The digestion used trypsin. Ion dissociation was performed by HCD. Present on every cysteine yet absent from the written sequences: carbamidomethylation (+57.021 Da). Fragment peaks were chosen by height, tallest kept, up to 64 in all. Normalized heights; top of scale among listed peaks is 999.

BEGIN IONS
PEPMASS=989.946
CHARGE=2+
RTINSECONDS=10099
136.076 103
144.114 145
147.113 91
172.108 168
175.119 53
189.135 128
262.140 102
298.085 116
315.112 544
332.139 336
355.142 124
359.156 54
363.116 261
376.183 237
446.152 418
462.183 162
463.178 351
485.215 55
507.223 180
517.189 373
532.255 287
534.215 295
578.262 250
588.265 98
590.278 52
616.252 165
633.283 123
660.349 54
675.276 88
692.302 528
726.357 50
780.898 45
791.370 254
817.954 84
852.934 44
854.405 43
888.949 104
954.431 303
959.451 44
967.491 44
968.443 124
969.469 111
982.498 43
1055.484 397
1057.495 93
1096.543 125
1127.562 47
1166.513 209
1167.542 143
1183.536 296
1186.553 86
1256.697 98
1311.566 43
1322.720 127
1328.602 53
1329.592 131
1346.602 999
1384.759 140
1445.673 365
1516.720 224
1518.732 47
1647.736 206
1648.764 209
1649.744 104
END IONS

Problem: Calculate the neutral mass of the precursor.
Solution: Multiplying (m/z − 1.00728) by 2 gives a neutral mass of 1977.877 Da.

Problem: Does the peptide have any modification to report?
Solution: Yes. Reportable: carbamylation on the N-terminus.

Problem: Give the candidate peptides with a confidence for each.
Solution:
#1 [Carbamyl]-KCMAVYQTYVNAMNDK 99%

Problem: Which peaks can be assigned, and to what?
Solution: 147.11 is y1, 262.14 is y2, 376.18 is y3, 507.22 is y4, 578.26 is y5, 692.30 is y6, 791.37 is y7, 954.43 is y8, 1055.48 is y9, 1183.54 is y10, 1346.60 is y11, 1445.67 is y12, 1516.72 is y13, 1647.74 is y14, 172.11 is b1, 332.14 is b2, 463.18 is b3, 534.22 is b4, 633.28 is b5, 359.16 is y3-NH3, 675.28 is y6-NH3, 1166.51 is y10-NH3, 1328.60 is y11-H2O, 315.11 is b2-NH3, 446.15 is b3-NH3, 517.19 is b4-NH3, 616.25 is b5-NH3, 144.11 is a1, 363.12 is CMA internal, 462.18 is CMAV internal, 136.08 is Y immonium

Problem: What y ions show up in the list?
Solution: y1, y2, y3, y4, y5, y6, y7, y8, y9, y10, y11, y12, y13 and y14.

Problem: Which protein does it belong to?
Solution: Cleavage and polyadenylation specificity factor subunit 3 (CPSF3, Q9UKF6), residues 277 to 292.